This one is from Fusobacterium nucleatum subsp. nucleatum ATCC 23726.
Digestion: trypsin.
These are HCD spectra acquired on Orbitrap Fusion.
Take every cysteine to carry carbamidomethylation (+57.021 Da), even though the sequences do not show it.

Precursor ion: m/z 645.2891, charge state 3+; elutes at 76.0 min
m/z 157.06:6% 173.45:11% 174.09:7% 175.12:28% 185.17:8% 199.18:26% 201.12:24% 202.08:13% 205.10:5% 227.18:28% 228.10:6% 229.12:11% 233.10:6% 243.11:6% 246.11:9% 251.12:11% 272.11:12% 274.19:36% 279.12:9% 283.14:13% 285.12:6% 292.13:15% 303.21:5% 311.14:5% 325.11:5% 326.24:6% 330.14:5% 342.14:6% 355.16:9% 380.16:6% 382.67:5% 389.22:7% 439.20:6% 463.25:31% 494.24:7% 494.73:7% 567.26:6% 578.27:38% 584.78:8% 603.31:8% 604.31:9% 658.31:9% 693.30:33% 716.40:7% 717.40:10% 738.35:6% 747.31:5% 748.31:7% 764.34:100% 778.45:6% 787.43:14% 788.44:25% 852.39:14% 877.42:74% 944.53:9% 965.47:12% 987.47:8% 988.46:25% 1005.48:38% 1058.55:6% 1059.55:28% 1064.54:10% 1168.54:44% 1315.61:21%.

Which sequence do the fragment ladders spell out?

Taking the precursor at m/z 645.2891 with its charge of 3+, we get a neutral mass of 1932.845 Da.

Beginning at water plus a proton (19.018), read the y ions from the C-terminus:
y1 175.12: +156.10 = R
y2 303.21: +128.09 = K
y3 463.25: +160.04 = C(+57.02)
y4 578.27: +115.02 = D
y5 693.30: +115.03 = D
y6 764.34: +71.04 = A
y7 877.42: +113.08 = L/I
y8 1005.48: +128.06 = Q
y9 1168.54: +163.06 = Y
y10 1315.61: +147.07 = F
Last y -> MH+ (whole peptide): 618.24 = a stretch that the mass alone does not identify

The b series is read from the N-terminus and starts from a proton (1.007):
b(n) 243.11: +242.10 = tentatively N + Q, order unknown
b(n) 330.14: +87.03 = S

b 330.14 plus y 1315.61 differs from the neutral mass plus two protons by 289.11 = a stretch that the mass alone does not identify

These singly charged ions give only part of the sequence: (242.10 Da)S(289.11 Da)FYQLADDCKR. Leu and Ile weigh the same, so both are written L.

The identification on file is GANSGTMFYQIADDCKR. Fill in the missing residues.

242.10 Da is GAN, whose residues add up to 242.102.
289.11 Da is GTM, whose residues add up to 289.110.
Total: 1932.846 Da calculated, 1932.845 Da from the precursor.

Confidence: confident
Matched peaks:
| m/z | ion |
|---|---|
| 175.12 | y1 |
| 303.21 | y2 |
| 463.25 | y3 |
| 578.27 | y4 |
| 693.30 | y5 |
| 764.34 | y6 |
| 382.67 | y6^2 |
| 877.42 | y7 |
| 1005.48 | y8 |
| 1168.54 | y9 |
| 584.78 | y9^2 |
| 1315.61 | y10 |
| 658.31 | y10^2 |
| 243.11 | b3 |
| 330.14 | b4 |
| 747.31 | y6-NH3 |
| 987.47 | y8-H2O |
| 988.46 | y8-NH3 |
| 494.24 | y8-H2O^2 |
| 494.73 | y8-NH3^2 |
| 748.31 | b8-H2O |
| 174.09 | int(NS-CO) |
| 202.08 | int(NS) |
| 205.10 | int(TM-CO) |
| 228.10 | int(SGT-H2O) |
| 233.10 | int(TM) |
| 246.11 | int(SGT) |
| 251.12 | int(MF-CO) |
| 279.12 | int(MF) |
| 283.14 | int(FY-CO) |
| 292.13 | int(YQ) |
| 311.14 | int(FY) |
| 380.16 | int(TMF) |
| 439.20 | int(FYQ) |